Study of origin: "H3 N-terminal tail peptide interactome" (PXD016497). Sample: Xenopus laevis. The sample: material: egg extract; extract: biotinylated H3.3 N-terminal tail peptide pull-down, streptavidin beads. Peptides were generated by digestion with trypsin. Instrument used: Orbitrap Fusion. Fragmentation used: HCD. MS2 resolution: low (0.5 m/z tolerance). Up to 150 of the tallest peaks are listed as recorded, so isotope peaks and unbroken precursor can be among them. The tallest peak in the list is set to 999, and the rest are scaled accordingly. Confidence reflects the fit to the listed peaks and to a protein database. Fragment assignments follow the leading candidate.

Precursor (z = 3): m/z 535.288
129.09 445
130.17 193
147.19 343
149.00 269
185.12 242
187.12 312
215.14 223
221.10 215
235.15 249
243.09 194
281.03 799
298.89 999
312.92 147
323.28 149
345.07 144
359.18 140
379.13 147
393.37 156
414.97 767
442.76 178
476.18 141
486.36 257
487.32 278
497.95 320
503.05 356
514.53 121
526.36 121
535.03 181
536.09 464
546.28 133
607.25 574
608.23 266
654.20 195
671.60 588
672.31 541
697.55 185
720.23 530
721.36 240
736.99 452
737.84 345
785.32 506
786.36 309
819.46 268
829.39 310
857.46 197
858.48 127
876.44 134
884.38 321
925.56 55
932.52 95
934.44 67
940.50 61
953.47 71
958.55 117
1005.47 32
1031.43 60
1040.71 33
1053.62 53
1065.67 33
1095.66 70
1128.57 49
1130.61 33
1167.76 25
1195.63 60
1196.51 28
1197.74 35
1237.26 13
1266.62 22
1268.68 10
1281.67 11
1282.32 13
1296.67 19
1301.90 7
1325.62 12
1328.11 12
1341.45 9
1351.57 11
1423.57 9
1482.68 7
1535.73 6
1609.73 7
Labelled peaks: 147.19 y1 +K, 607.25 y5, 720.23 y6 +L, 819.46 y7 +V, 932.52 y8 +L, 1031.43 y9 +V, 1128.57 y10 +P, 671.60 y12(2+) +GR, 736.99 y13(2+) +M, 476.18 b4, 672.31 b6 +PV, 785.32 b7 +L, 393.37 b7(2+), 884.38 b8 +V, 442.76 b8(2+), 129.09 y1-H2O, 1266.62 y11-H2O, 654.20 b6-H2O, 1195.63 b11-NH3, 235.15 a2, 608.23 y5 iso1, 721.36 y6 iso1, 786.36 b7 iso1, 1196.51 b11-NH3 iso1
What it could be:
- MMGRPVLVLSQNMK (prob. 99%)
Mods: none | Molecular formula: C68H122N20O18S3 | Theoretical neutral mass: 1602.8408 Da | Residues the ladder does not order: G3-R4, S10-M13